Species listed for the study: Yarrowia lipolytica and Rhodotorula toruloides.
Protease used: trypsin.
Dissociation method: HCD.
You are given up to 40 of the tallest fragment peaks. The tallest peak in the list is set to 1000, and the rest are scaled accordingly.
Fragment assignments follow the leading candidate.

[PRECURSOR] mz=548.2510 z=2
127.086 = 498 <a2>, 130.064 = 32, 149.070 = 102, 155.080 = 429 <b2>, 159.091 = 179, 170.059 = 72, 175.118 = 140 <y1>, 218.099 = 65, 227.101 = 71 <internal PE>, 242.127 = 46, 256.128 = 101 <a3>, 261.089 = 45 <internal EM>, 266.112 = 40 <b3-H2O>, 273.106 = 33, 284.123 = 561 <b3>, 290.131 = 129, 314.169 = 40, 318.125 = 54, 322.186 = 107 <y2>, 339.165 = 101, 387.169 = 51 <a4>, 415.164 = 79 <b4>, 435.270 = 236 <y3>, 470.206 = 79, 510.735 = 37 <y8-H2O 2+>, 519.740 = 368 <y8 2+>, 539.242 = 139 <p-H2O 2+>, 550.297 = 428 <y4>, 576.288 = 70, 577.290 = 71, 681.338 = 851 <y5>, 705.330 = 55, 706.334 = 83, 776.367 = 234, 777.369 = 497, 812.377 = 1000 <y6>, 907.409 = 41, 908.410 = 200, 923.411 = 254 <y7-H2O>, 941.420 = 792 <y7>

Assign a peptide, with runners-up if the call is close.
GPEMMDLFR, probability 0.99

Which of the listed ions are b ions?
b2, b3 and b4.

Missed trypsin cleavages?
There are none.

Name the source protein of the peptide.
Thioredoxin reductase (AAT19DRAFT_9688, A0A2T0A2V4, Rhodotorula toruloides), residues 149 to 157 (shared; other genes: 3).